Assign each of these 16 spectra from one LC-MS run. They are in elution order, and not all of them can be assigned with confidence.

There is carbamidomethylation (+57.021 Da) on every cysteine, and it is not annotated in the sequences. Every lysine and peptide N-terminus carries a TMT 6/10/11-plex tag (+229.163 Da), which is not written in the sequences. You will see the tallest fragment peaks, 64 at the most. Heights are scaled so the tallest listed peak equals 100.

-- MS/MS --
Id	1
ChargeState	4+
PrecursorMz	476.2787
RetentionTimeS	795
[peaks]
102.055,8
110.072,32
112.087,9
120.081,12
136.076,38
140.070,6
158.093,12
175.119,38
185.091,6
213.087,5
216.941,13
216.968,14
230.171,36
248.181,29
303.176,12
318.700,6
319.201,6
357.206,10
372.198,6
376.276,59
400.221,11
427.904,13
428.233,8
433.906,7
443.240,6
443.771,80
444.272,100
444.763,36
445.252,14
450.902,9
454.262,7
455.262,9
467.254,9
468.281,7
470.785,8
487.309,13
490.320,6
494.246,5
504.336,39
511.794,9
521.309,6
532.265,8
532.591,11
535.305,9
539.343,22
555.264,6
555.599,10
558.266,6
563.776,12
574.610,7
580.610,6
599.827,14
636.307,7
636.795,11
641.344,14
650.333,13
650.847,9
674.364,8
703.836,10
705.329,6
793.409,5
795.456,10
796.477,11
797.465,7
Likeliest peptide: SKHEEETVQK
Match confidence: near certain, 98%
Next best: none
Bond coverage: 6 of 9; Order not fixed by the main ion series: S1-E4
Fragment annotation:
376.28 → y1
504.34 → y2
230.17 → cleaved tag
110.07 → immonium H
641.34 → b7-H2O^2
599.83 → b6^2
487.31 → y2-NH3
400.22 → b6^3
357.21 → b5^3
535.31 → b5^2
470.79 → b4^2
102.06 → immonium E
433.91 → b7^3

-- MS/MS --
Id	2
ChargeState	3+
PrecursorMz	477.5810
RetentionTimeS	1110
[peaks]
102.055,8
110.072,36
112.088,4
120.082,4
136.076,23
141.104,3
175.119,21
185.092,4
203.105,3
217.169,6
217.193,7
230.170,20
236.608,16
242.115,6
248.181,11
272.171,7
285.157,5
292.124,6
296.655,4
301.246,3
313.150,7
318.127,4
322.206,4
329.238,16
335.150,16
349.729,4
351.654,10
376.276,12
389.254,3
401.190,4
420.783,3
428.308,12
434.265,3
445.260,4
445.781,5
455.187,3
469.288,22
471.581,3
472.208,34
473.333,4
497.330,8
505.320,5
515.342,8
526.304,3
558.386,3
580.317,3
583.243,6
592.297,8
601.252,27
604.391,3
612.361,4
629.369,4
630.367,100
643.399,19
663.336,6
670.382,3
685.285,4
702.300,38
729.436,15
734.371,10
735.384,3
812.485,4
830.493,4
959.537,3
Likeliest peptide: VVSDVTEHCR
Match confidence: near certain, 99%
Next best: none
Bond coverage: 9 of 9; Order not fixed by the main ion series: none
Fragment annotation:
630.37 → b4
702.30 → y5
110.07 → immonium H
472.21 → y3
601.25 → y4
175.12 → y1
230.17 → cleaved tag
236.61 → y3^2
329.24 → b1
335.15 → y2
729.44 → b5
428.31 → b2
351.65 → y5^2
515.34 → b3
102.06 → immonium E
497.33 → b3-H2O
292.12 → y4-H2O^2
583.24 → y4-H2O
401.19 → y6^2
112.09 → immonium R-NH3
612.36 → b4-H2O
318.13 → y2-NH3
301.25 → a1
471.58 → precursor-H2O^3
455.19 → y3-NH3

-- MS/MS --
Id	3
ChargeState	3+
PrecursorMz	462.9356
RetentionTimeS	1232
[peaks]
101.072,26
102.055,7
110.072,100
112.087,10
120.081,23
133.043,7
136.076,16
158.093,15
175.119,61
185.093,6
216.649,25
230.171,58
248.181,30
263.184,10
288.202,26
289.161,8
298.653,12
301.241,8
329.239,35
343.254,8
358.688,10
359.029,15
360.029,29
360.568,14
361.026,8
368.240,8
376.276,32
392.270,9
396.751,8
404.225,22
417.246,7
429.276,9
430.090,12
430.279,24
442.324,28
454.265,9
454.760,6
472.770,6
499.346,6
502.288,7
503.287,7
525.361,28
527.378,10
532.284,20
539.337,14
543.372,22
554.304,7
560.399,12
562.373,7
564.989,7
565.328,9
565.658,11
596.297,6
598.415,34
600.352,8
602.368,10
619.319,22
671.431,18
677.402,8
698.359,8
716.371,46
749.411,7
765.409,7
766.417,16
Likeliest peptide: VLTQPSQSAAR
Match confidence: near certain, 99%
Next best: none
Bond coverage: 8 of 10; Order not fixed by the main ion series: S8-A10
Fragment annotation:
175.12 → y1
230.17 → cleaved tag
716.37 → y7
329.24 → b1
442.32 → b2
525.36 → b3-H2O
101.07 → immonium Q
543.37 → b3
619.32 → y6
404.23 → y4
532.28 → y5
671.43 → b4
158.09 → y1-NH3
358.69 → y7^2
112.09 → immonium R-NH3
698.36 → y7-H2O
301.24 → a1

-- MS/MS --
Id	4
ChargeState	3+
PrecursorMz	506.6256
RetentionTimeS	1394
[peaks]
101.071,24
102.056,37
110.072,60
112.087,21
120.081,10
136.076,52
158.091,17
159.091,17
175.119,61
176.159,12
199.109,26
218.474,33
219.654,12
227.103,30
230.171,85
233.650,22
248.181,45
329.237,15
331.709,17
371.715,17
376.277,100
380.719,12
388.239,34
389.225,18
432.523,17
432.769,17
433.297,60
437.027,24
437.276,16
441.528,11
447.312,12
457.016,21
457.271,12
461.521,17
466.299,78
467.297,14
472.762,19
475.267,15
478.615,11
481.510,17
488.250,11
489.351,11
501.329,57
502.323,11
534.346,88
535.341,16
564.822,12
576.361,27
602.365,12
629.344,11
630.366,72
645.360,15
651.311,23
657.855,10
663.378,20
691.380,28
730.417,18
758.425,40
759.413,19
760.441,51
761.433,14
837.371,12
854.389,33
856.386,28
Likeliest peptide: SALEQPETGK
Match confidence: near certain, 99%
Next best: none
Bond coverage: 7 of 9; Order not fixed by the main ion series: S1-A2, P6-E7
Fragment annotation:
376.28 → y1
534.35 → y3
230.17 → cleaved tag
630.37 → b4
433.30 → y2
501.33 → b3
760.44 → y5
758.43 → b5
102.06 → immonium E
388.24 → b2
101.07 → immonium Q
371.72 → y5-H2O^2
380.72 → y5^2

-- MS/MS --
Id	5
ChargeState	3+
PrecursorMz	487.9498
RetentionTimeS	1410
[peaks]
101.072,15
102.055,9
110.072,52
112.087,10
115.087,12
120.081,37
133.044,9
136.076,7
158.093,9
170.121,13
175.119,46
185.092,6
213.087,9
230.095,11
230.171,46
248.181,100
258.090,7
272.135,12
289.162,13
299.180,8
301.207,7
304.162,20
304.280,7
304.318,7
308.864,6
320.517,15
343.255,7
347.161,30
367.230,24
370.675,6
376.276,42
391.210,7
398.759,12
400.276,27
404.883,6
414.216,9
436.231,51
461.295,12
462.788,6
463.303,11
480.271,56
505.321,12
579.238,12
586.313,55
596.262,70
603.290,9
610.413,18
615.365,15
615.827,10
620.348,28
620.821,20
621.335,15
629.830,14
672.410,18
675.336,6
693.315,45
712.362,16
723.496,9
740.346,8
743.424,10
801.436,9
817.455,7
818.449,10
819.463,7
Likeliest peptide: GLSQQVDEK
Match confidence: very likely, 90%
Next best: none
Bond coverage: 6 of 8; Order not fixed by the main ion series: G1-L2, S3-Q4
Fragment annotation:
230.17 → cleaved tag
376.28 → y1
620.35 → y3
400.28 → b2
101.07 → immonium Q
615.37 → b4
505.32 → y2
743.42 → b5
102.06 → immonium E

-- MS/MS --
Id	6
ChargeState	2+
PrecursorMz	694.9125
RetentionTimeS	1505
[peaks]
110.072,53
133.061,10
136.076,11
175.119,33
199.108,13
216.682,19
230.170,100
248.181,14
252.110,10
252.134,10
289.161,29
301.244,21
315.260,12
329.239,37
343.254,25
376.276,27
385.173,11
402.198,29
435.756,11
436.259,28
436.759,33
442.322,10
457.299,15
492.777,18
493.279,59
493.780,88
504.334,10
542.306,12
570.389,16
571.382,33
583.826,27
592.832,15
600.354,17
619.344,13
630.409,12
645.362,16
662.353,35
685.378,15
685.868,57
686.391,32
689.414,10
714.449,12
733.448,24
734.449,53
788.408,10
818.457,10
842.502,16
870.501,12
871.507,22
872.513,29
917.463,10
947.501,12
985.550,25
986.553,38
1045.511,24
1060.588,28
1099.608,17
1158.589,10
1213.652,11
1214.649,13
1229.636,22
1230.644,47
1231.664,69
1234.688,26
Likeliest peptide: VLEENAQK
Match confidence: very likely, 90%
Next best: none
Bond coverage: 6 of 7; Order not fixed by the main ion series: N5-A6
Fragment annotation:
230.17 → cleaved tag
329.24 → b1
1060.59 → y7
376.28 → y1
301.24 → a1
947.50 → y6
442.32 → b2
689.41 → y4
818.46 → y5
504.33 → y2

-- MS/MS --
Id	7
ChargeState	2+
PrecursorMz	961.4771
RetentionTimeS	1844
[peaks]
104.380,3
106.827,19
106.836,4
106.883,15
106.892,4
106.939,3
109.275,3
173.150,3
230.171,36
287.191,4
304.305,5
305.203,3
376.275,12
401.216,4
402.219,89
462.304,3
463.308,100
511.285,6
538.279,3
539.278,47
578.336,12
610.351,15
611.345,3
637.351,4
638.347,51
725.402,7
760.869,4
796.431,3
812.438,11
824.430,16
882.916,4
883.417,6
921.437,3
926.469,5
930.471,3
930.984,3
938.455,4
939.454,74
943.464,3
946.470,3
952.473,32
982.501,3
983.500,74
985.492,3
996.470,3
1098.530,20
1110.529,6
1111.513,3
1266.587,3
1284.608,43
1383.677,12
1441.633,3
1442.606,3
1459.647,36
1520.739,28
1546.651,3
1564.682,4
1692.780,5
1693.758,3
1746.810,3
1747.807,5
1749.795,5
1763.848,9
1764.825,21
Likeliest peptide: GDHVWDGNSFDSK
Match confidence: near certain, 99%
Next best: none
Bond coverage: 12 of 12; Order not fixed by the main ion series: none
Fragment annotation:
463.31 → y2
402.22 → b2
939.45 → b6
983.50 → y7
638.35 → b4
539.28 → b3
1284.61 → y9
1459.65 → b11
230.17 → cleaved tag
952.47 → precursor-H2O^2
1520.74 → y11
1098.53 → y8
824.43 → b5
610.35 → a4
1383.68 → y10
376.28 → y1
578.34 → y3
812.44 → y5
725.40 → y4
511.29 → a3
1110.53 → b8
926.47 → y6
287.19 → b1
760.87 → y11^2
796.43 → a5
996.47 → b7
1442.61 → b11-NH3
1266.59 → y9-H2O
1441.63 → b11-H2O
921.44 → b6-H2O

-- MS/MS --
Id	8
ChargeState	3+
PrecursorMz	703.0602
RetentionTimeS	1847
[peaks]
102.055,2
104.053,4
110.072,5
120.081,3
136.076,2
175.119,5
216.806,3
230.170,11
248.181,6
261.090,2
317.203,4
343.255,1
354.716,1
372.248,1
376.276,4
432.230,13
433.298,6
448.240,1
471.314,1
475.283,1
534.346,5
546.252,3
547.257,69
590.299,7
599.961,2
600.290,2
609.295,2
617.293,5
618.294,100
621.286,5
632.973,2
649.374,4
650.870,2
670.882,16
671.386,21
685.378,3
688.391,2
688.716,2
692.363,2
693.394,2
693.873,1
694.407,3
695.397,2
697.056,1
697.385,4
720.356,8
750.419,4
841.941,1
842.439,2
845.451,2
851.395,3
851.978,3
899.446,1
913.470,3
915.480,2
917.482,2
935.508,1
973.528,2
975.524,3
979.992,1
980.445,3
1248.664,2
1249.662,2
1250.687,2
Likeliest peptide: STPGLRPQHLSGLEMVR
Match confidence: likely, 70%
Next best: none
Fragment annotation:
230.17 → cleaved tag
175.12 → y1
110.07 → immonium H
317.20 → b1
697.39 → precursor-NH3^3
104.05 → immonium M
851.98 → b14^2
1249.66 → y11-H2O iso1
1248.66 → y11-H2O
917.48 → b15^2
102.06 → immonium E
693.39 → b11-H2O^2
697.06 → precursor-H2O^3

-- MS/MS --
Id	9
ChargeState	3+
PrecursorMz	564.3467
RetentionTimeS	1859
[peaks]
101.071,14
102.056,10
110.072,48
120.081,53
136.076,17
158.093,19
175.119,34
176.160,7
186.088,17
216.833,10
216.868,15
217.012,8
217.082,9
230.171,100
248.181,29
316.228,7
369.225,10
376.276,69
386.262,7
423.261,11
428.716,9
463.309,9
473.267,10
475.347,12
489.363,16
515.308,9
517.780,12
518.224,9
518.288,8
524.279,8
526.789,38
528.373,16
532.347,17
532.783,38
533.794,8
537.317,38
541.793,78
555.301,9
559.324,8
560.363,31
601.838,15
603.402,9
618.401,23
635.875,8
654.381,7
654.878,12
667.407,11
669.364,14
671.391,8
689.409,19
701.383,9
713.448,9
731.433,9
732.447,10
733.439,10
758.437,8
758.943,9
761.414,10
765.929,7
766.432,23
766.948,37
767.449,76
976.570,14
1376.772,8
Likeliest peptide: EKELDELK
Match confidence: very likely, 90%
Next best: none
Bond coverage: 4 of 7; Order not fixed by the main ion series: E1-E3, L4-D5
Fragment annotation:
230.17 → cleaved tag
376.28 → y1
537.32 → b5^2
618.40 → y3
489.36 → y2
601.84 → b6^2
423.26 → b3^2
102.06 → immonium E

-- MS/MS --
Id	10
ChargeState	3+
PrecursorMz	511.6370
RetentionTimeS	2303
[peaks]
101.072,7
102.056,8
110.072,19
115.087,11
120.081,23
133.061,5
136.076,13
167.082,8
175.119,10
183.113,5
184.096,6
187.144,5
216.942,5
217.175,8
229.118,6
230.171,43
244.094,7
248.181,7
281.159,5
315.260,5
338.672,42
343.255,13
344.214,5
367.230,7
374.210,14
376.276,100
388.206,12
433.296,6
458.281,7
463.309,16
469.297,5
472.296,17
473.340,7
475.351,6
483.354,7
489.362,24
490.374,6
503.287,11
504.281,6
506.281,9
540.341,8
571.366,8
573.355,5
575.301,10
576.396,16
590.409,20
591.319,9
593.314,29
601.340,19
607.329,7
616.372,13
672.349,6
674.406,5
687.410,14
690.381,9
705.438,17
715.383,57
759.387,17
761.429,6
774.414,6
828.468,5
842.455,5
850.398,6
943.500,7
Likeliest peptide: LEENIDTIK
Match confidence: near certain, 99%
Next best: none
Bond coverage: 8 of 8; Order not fixed by the main ion series: none
Fragment annotation:
376.28 → y1
715.38 → b4
230.17 → cleaved tag
489.36 → y2
590.41 → y3
601.34 → b3
472.30 → b2
705.44 → y4
343.26 → b1
102.06 → immonium E
943.50 → b6
344.21 → y4-H2O^2
828.47 → b5
315.26 → a1

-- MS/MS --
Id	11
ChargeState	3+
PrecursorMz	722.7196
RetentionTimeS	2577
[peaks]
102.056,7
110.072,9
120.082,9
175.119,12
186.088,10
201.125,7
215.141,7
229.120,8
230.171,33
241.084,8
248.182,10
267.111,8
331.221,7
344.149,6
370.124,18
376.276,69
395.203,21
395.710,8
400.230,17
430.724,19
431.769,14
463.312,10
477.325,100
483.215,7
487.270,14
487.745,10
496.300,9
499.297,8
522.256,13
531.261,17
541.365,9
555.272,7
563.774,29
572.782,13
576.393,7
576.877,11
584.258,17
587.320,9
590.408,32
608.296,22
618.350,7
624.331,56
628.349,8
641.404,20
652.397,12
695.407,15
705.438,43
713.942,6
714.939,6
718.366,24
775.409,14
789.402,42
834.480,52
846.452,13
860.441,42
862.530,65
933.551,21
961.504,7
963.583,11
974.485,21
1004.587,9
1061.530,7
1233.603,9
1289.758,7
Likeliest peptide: VEEMAANSTAVEDITK
Match confidence: near certain, 99%
Next best: none
Bond coverage: 12 of 15; Order not fixed by the main ion series: V1-E3, S8-T9
Fragment annotation:
477.33 → y2
376.28 → y1
834.48 → y5
705.44 → y4
860.44 → b6
789.40 → b5
230.17 → cleaved tag
590.41 → y3
718.37 → b4
974.49 → b7
933.55 → y6
186.09 → internal AN
1233.60 → b10
1004.59 → y7
587.32 → b3
229.12 → internal VE
215.14 → internal IT
201.13 → internal VE-CO
102.06 → immonium E
344.15 → internal VED

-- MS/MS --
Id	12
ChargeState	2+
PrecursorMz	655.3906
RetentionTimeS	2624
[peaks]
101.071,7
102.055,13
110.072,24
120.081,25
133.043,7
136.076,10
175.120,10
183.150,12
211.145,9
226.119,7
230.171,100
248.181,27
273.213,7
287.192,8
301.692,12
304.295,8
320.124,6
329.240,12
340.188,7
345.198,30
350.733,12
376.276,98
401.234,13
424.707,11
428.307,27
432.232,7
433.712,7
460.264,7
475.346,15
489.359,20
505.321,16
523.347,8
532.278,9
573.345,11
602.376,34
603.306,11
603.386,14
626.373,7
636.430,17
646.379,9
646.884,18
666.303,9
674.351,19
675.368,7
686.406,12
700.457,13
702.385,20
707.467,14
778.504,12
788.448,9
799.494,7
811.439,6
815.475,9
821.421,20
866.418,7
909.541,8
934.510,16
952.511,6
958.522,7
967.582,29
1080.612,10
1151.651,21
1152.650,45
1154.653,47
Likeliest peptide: GNMAAFLK
Match confidence: near certain, 99%
Next best: none
Bond coverage: 7 of 7; Order not fixed by the main ion series: none
Fragment annotation:
230.17 → cleaved tag
376.28 → y1
120.08 → immonium F
489.36 → y2
821.42 → b6
674.35 → b5
636.43 → y3
934.51 → b7
707.47 → y4
401.23 → b2
778.50 → y5
646.38 → precursor-H2O^2
532.28 → b3
287.19 → b1
909.54 → y6
Likely interfering peptide: ETIELTEDGKPLEVPEK, 4+, precursor 654.38. Ions: b2 460.26, y2 505.32, b3 573.35, y3 602.38, b4 702.39, b5 815.48

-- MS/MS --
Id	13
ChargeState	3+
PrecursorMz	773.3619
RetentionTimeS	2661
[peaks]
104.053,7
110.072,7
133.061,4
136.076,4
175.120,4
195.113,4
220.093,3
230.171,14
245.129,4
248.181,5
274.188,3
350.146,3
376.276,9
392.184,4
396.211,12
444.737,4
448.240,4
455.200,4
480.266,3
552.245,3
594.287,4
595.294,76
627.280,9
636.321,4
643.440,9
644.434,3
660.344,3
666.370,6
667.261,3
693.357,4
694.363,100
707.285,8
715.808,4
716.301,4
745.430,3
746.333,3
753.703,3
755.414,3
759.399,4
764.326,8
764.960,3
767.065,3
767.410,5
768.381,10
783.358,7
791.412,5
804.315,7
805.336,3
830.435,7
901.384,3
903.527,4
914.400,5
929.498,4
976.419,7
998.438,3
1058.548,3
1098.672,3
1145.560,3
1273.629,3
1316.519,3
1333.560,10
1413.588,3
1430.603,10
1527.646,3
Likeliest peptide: TSSMM(+15.99)MMGASEVAQEVEVR
Match confidence: very likely, 85%
Next best: none
Bond coverage: 10 of 18; Order not fixed by the main ion series: T1-M4, G8-S10, Q14-E17
Fragment annotation:
230.17 → cleaved tag
783.36 → b5
830.44 → y7
104.05 → immonium M
914.40 → b6
636.32 → b4
929.50 → y8
175.12 → y1
759.40 → y6
1273.63 → y12
274.19 → y2
1058.55 → y9

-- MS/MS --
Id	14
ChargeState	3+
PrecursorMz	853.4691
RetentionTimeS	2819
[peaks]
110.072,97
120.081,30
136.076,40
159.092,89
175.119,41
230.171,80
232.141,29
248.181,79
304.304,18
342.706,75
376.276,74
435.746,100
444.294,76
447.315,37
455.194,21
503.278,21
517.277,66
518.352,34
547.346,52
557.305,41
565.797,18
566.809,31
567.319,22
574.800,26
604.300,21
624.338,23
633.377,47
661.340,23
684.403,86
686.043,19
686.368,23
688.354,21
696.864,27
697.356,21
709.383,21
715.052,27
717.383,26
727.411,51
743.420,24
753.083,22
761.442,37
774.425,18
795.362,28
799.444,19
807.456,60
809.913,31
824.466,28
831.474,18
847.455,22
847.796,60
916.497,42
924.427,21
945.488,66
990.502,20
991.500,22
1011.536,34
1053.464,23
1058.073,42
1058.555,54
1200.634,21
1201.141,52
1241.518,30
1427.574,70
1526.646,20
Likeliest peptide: MENIIDQCLQKPADVIGR
Match confidence: very likely, 90%
Next best: none
Bond coverage: 8 of 17; Order not fixed by the main ion series: M1-N3, I5-D6, C8-K11, P12-D14, V15-I16
Fragment annotation:
230.17 → cleaved tag
444.29 → y4
945.49 → b6
807.46 → y12^2
847.80 → precursor-NH3^3
727.41 → y7
916.50 → b11^2
175.12 → y1
232.14 → y2
717.38 → b4
743.42 → y11^2
847.46 → precursor-H2O^3
604.30 → b3
Likely interfering peptide: AFVHWYVGEGMEEGEFSEAR, 3+, precursor 853.74. Ions: b3 547.35, b4 684.40, y7 795.36, y11 1241.52, y13 1427.57, y14 1526.65

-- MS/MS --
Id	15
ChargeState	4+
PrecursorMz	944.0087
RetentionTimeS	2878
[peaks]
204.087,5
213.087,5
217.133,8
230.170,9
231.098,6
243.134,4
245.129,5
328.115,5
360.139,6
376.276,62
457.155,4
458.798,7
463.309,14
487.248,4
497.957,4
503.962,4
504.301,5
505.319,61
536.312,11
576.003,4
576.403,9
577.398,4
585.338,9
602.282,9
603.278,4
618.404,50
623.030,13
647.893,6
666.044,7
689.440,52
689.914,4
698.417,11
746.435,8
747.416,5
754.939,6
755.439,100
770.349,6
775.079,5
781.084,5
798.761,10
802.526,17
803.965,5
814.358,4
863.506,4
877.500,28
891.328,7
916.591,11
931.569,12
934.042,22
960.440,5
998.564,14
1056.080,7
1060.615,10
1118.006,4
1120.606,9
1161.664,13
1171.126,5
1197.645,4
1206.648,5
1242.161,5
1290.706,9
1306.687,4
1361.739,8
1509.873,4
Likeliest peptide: KLESPPPSTNPFLEDETAAETEELALEK
Match confidence: near certain, 99%
Next best: none
Bond coverage: 21 of 27; Order not fixed by the main ion series: K1-S4, P5-S8
Fragment annotation:
755.44 → b10^2
376.28 → y1
505.32 → y2
689.44 → y4
618.40 → y3
877.50 → b12^2
934.04 → b13^2
802.53 → y5
998.56 → b14^2
1161.66 → y8
931.57 → y6
916.59 → b4
698.42 → b9^2
1060.62 → y7
230.17 → cleaved tag
1120.61 → b16^2
602.28 → internal PFLED
1290.71 → y9
1361.74 → y10
746.44 → b10-H2O^2
217.13 → internal PF-CO
458.80 → b4^2
1056.08 → b15^2
360.14 → internal ETE
647.89 → b8^2
231.10 → internal ET
1206.65 → b18^2
213.09 → internal ET-H2O
1171.13 → b17^2
245.13 → internal PF
1242.16 → b19^2
803.97 → b11^2
1197.65 → b18-H2O^2
1509.87 → b10
1306.69 → b20^2
243.13 → internal LE

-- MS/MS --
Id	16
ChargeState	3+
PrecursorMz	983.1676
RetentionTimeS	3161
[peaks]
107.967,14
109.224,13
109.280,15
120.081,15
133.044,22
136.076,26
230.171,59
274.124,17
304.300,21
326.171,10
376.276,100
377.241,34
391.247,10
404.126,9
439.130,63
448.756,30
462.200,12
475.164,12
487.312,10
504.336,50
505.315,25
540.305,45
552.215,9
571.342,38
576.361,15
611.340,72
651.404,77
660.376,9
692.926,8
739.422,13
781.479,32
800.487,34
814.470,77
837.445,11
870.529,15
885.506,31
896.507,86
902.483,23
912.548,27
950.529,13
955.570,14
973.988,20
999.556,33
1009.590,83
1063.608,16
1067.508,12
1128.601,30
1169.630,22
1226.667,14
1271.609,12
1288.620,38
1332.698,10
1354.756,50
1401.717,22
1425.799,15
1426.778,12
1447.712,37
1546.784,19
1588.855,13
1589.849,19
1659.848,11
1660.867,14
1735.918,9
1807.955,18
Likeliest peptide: LNNPLDICYDVLCENAYFQK
Match confidence: near certain, 99%
Next best: none
Bond coverage: 16 of 19; Order not fixed by the main ion series: L1-N3, P4-L5
Fragment annotation:
376.28 → y1
896.51 → b6
1009.59 → b7
814.47 → y4
651.40 → y3
439.13 → internal CYD
230.17 → cleaved tag
504.34 → y2
571.34 → b3
1288.62 → y8
1447.71 → b10
999.56 → y6
781.48 → b5
885.51 → y5
1128.60 → y7
136.08 → immonium Y
1401.72 → y9
1169.63 → b8
133.04 → immonium C(cam)
1546.78 → b11
274.12 → internal IC
120.08 → immonium F
1271.61 → y8-NH3
475.16 → internal CENA
326.17 → internal PLD
487.31 → y2-NH3
1332.70 → b9
404.13 → internal CEN
552.22 → internal DICY

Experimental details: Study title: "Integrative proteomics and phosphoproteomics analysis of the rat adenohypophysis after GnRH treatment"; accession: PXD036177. The sample was prepared from Rattus norvegicus. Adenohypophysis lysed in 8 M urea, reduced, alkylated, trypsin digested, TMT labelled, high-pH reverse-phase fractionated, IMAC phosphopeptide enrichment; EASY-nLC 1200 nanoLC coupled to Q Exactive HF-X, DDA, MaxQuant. Experimental condition: material: adenohypophysis; multiplexed conditions: negative control and GnRH (gonadorelin) treated. Digestion was done with trypsin. Peptide fragmentation: HCD.